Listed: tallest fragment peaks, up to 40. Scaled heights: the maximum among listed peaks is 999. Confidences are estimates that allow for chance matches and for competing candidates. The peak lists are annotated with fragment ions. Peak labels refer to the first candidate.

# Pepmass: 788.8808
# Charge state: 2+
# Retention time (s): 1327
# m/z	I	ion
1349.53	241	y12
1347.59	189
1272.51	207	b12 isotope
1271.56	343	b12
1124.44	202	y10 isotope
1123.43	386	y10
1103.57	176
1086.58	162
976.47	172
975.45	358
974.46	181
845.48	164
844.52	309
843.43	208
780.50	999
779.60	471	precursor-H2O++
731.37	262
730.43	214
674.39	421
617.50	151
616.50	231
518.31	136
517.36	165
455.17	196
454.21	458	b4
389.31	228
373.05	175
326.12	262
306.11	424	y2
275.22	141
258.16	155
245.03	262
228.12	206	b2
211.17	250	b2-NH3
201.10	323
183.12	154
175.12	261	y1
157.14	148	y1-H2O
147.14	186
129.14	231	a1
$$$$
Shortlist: {"RAPEPSAGTFQEMR": "good, 90%"}
PTMs: none
Calculated monoisotopic mass: 1575.7464 Da
Precursor mass error: +0.4 ppm
Share of listed intensity explained: 37%
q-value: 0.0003
Taxon: Homo sapiens
Neutral mass: 1575.747 Da
Residues the ladder does not order: R1-A2, P3-E4, P5-E12

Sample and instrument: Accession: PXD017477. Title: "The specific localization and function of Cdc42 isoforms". The sample derives from Homo sapiens. Proteins were digested with trypsin. Fragmentation by HCD; spectra measured on Orbitrap Fusion. Expect fragment mass errors of up to 0.5 m/z.